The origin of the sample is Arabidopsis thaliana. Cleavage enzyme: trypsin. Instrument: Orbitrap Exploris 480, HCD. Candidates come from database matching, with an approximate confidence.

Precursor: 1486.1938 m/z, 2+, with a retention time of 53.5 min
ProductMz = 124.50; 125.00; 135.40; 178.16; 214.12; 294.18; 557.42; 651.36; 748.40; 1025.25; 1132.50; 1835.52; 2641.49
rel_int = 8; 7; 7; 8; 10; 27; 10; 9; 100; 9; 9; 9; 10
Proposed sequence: NVAASQDDNIVLM[+15.9949]NQYNTSEPPPNAPR
Certainty: 60%
Not ruled out: anything else (40%)
Fragment assignments: 748.40 is y7, 214.12 is b2, 651.36 is y6